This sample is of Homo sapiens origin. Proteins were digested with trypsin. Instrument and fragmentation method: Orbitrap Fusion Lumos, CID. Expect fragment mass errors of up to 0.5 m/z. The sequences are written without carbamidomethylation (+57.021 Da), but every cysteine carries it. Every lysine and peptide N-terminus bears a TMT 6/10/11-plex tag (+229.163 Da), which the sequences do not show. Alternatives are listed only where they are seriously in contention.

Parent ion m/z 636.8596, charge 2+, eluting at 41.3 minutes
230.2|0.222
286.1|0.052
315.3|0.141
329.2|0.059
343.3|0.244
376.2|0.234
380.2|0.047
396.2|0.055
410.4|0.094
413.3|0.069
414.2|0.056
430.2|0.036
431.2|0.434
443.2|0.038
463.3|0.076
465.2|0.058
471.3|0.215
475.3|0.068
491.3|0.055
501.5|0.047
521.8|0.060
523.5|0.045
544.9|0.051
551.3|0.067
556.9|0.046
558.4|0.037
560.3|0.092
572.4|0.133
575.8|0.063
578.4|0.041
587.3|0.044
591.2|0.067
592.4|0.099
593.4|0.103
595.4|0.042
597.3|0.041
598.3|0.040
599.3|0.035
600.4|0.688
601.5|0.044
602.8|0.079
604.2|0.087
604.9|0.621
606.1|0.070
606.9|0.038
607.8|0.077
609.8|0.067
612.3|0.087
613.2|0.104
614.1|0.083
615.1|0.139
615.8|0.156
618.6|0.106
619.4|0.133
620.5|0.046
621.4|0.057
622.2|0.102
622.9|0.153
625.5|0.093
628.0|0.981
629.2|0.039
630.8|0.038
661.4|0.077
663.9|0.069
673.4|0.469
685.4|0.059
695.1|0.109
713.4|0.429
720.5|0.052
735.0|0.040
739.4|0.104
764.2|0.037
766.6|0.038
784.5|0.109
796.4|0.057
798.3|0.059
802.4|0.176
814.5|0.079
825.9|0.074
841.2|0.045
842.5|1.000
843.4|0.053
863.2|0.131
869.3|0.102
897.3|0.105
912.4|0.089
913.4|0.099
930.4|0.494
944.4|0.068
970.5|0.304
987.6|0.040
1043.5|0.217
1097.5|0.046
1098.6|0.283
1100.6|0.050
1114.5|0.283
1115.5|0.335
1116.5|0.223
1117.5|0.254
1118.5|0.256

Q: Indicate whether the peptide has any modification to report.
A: Nope.

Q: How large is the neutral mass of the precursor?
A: 1271.705 Da [(m/z − 1.00728) × 2].

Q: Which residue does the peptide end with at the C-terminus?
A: R = arginine.

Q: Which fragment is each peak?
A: 431.2 y3 +QQR | 560.3 y4 +E | 673.4 y5 +L | 802.4 y6 +E | 930.4 y7 +Q | 343.3 b1 +L | 471.3 b2 +Q | 600.4 b3 +E | 713.4 b4 +L | 842.5 b5 +E | 970.5 b6 +Q | 1098.6 b7 +Q | 286.1 y2-NH3 | 413.3 y3-H2O | 912.4 y7-H2O | 913.4 y7-NH3 | 315.3 a1 | 443.2 a2 | 572.4 a3 | 685.4 a4 | 814.5 a5 | 628.0 prec-H2O++ | 601.5 b3 13C | 843.4 b5 13C

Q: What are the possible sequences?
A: LQELEQQR (secure, 99%)

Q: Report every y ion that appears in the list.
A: y3, y4, y5, y6 and y7.

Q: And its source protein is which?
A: A-kinase anchor protein 17A (AKAP17A, Q02040), residues 278 to 285.

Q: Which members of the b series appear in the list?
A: b1, b2, b3, b4, b5, b6 and b7.

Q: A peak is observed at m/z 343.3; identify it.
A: The identity of the m/z 343.3 peak is b1: the first residue (L), charge 1+.